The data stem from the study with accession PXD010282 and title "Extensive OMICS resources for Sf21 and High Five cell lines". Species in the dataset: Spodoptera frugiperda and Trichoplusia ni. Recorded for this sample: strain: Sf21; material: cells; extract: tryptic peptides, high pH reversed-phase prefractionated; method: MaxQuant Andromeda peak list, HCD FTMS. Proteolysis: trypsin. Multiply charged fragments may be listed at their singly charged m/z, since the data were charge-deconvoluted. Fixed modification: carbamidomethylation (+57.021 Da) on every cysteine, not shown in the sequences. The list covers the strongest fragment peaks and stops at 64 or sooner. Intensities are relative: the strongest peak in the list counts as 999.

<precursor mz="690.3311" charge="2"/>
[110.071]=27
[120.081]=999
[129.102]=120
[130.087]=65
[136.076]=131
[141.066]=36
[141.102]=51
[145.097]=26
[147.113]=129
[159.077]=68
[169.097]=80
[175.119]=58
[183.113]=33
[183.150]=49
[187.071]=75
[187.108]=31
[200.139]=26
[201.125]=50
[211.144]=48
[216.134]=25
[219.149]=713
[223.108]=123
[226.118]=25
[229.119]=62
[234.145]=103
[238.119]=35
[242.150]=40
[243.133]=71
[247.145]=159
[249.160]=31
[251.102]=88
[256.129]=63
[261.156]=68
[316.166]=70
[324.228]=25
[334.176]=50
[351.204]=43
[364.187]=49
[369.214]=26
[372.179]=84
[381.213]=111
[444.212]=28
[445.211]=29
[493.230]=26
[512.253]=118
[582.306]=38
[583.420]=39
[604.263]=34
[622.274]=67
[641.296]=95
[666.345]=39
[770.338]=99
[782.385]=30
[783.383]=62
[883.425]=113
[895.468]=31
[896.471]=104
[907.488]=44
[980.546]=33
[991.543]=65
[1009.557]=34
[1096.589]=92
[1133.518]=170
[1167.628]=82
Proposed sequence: FVSYLEEMFSK [0.99]
Modifications: none; Elemental formula: C65H94N12O19S; Precursor error: -0.2 ppm; Explained intensity: 68%; Bonds covered: 9 of 10; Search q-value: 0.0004; Measured neutral mass: 1378.648 Da
Peak annotations:
[110.071]=27 (n/a)
[120.081]=999 (immonium F)
[129.102]=120 (y1-H2O)
[130.087]=65 (y1-NH3)
[136.076]=131 (immonium Y)
[141.066]=36 (n/a)
[141.102]=51 (n/a)
[145.097]=26 (n/a)
[147.113]=129 (y1)
[159.077]=68 (n/a)
[169.097]=80 (int(VS-H2O))
[175.119]=58 (n/a)
[183.113]=33 (n/a)
[183.150]=49 (n/a)
[187.071]=75 (n/a)
[187.108]=31 (int(VS))
[200.139]=26 (n/a)
[201.125]=50 (n/a)
[211.144]=48 (n/a)
[216.134]=25 (y2-H2O)
[219.149]=713 (a2)
[223.108]=123 (int(SY-CO))
[226.118]=25 (n/a)
[229.119]=62 (n/a)
[234.145]=103 (y2)
[238.119]=35 (n/a)
[242.150]=40 (n/a)
[243.133]=71 (int(LE))
[247.145]=159 (b2)
[249.160]=31 (n/a)
[251.102]=88 (int(SY))
[256.129]=63 (n/a)
[261.156]=68 (n/a)
[316.166]=70 (b3-H2O)
[324.228]=25 (n/a)
[334.176]=50 (b3)
[351.204]=43 (n/a)
[364.187]=49 (y3-NH3)
[369.214]=26 (n/a)
[372.179]=84 (int(LEE))
[381.213]=111 (y3)
[444.212]=28 (n/a)
[445.211]=29 (n/a)
[493.230]=26 (int(SYLE))
[512.253]=118 (y4)
[582.306]=38 (n/a)
[583.420]=39 (n/a)
[604.263]=34 (n/a)
[622.274]=67 (n/a)
[641.296]=95 (y5)
[666.345]=39 (n/a)
[770.338]=99 (y6)
[782.385]=30 (n/a)
[783.383]=62 (n/a)
[883.425]=113 (y7)
[895.468]=31 (n/a)
[896.471]=104 (n/a)
[907.488]=44 (n/a)
[980.546]=33 (n/a)
[991.543]=65 (n/a)
[1009.557]=34 (n/a)
[1096.589]=92 (n/a)
[1133.518]=170 (y9)
[1167.628]=82 (n/a)